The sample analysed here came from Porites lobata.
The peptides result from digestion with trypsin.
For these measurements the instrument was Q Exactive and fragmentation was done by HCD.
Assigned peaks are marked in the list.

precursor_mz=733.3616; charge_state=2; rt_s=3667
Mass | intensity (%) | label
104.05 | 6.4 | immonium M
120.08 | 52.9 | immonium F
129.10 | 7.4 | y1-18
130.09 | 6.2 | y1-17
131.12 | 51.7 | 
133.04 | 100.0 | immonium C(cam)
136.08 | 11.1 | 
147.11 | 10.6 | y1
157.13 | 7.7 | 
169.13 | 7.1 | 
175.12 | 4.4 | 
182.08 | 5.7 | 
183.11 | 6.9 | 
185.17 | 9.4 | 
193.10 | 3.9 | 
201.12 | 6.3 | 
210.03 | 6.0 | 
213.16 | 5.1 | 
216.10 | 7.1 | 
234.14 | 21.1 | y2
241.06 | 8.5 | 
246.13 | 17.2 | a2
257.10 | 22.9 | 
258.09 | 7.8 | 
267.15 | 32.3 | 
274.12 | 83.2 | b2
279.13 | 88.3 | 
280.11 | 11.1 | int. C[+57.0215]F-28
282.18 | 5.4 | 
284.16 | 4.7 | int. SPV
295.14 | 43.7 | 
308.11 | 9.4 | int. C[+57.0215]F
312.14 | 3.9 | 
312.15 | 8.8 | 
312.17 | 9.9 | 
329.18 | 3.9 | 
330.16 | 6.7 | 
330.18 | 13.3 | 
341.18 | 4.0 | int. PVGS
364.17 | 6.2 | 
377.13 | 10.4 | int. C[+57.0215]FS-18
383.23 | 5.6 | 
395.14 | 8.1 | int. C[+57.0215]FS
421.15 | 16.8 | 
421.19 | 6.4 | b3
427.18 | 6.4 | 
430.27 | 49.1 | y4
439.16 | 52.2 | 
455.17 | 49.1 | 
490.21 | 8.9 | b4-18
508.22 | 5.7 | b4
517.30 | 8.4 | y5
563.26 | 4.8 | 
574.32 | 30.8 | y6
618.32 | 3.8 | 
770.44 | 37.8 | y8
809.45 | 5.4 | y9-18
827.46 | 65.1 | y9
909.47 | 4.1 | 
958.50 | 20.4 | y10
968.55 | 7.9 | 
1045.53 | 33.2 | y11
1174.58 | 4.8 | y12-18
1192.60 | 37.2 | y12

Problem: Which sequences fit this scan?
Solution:
1) LC[+57.0215]FSMGPVGSPVSK | 99%